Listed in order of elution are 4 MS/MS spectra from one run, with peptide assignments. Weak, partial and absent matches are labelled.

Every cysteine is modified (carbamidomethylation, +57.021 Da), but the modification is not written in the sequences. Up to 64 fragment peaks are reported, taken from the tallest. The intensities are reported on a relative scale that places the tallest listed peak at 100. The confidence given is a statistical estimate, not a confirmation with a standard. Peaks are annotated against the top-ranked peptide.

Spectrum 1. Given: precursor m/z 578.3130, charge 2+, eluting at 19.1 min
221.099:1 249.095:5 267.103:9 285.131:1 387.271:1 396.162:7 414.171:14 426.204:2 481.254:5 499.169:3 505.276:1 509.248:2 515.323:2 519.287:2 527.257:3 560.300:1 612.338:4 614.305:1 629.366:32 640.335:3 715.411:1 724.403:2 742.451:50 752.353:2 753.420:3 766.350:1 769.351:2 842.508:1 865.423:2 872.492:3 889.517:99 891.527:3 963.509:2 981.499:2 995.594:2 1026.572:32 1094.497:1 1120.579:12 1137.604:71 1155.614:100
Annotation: y3 (387.271); y4 (515.323); y5 (629.366); y6 (742.451); y7 (889.517); y8 (1026.572); b2 (267.103); b3 (414.171); b4 (527.257); b6 (769.351); b8 (981.499); y5-NH3 (612.338); y7-NH3 (872.492); y8-NH3(2+) (505.276); b2-H2O (249.095); b3-H2O (396.162); b4-H2O (509.248); b7-NH3 (865.423); b8-H2O (963.509); parent (1155.614); HF internal (285.131)
Rank 1: EHFINQLVR
Match confidence: 0.99
Theoretical neutral mass: 1154.6196 Da
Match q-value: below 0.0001
Source protein: 60S ribosomal protein L7 (PDIGIT_LOCUS3880, A0A9W4U888)
Position in protein: 263-271
Species: Periconia digitata
Precursor neutral mass: 1154.611 Da

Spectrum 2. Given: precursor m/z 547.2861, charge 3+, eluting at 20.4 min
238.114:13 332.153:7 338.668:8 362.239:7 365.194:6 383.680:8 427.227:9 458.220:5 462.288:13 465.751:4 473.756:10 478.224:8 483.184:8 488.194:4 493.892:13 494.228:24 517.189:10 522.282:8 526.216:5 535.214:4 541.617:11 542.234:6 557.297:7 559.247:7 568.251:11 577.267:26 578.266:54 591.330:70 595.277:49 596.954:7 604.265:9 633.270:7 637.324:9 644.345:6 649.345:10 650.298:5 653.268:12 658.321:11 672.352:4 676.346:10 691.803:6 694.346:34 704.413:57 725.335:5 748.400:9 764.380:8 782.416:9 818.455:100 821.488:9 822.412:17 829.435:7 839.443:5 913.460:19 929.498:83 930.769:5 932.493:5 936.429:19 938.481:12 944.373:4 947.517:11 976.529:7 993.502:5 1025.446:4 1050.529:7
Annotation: y4 (462.288); y5 (591.330); y6 (704.413); y7 (818.455); y8(2+) (473.756); b3 (365.194); b4 (494.228); b5 (595.277); b6 (694.346); b7 (822.412); b5-H2O (577.267); b6-H2O(2+) (338.668); parent-NH3(3+) (541.617); ETVQ internal (458.220)
Rank 1: QHVETVQNLETTLK
Match confidence: 0.98
Theoretical neutral mass: 1638.8577 Da
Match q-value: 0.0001
Source protein: Kinesin motor domain-containing protein (PDIGIT_LOCUS701, A0A9W4XDF8)
Position in protein: 1225-1238
Species: Periconia digitata
Precursor neutral mass: 1638.836 Da

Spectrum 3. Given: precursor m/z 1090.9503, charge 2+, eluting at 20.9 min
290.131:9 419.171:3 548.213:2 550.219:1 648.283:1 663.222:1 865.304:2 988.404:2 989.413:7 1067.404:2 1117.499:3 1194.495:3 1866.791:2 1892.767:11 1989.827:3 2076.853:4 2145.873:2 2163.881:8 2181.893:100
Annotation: y3 (290.131); y4 (419.171); y5 (548.213); y9 (988.404); b6 (663.222); y18-NH3(2+) (989.413)
Rank 1: DAEMTDAETTKPDEVEEPSS
Match confidence: 0.90
Theoretical neutral mass: 2179.8951 Da
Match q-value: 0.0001
Source protein: Heat shock protein Hsp88 (PDIGIT_LOCUS334, A0A9W4U1M1)
Position in protein: 697-716
Species: Periconia digitata
Precursor neutral mass: 2179.886 Da

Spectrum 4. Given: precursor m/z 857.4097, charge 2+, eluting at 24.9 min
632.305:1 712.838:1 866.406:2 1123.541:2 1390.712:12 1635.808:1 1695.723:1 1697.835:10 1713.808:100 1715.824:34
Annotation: y5 (632.305)
Rank 1: HMVCVEVGAVNGWQK
Match confidence: 0.60
Precursor neutral mass: 1712.805 Da

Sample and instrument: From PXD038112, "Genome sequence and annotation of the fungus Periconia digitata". Species sampled: Periconia digitata. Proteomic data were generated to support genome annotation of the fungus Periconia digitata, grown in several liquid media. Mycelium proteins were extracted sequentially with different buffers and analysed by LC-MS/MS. Recorded for this sample: strain: Y3 (CNCM I-4278); material: mycelium. The proteins underwent trypsin digestion. MS used: timsTOF Pro.